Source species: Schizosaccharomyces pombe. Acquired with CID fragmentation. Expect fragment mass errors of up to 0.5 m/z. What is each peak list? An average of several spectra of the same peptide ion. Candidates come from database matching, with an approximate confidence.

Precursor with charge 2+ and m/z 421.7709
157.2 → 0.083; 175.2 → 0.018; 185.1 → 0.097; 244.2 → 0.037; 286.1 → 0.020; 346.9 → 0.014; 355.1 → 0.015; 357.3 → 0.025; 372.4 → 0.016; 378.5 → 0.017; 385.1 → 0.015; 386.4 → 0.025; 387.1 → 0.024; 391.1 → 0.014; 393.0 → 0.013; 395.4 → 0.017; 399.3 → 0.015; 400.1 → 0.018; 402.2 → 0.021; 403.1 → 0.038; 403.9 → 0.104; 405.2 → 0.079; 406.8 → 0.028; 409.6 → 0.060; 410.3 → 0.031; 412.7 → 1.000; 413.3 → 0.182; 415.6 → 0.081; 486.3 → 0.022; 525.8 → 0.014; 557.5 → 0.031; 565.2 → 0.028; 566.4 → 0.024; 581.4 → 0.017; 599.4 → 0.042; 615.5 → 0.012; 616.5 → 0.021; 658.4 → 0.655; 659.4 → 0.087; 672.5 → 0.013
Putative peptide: AITSLLPK (probable)
Molecular formula: C39H71N9O11
Intensity explained: 69%
Protein's organism: Schizosaccharomyces pombe
Stretches of unproven order: S4-L5, P7-K8
Fragment ions:
precursor-H2O++ 412.7
y6+ 658.4
b2+ 185.1
y6+ M+1 659.4
a2+ 157.2
b6+ 599.4
y2+ 244.2
y5+ 557.5
y3+ 357.3
y7++ 386.4
b5+ 486.3
b3+ 286.1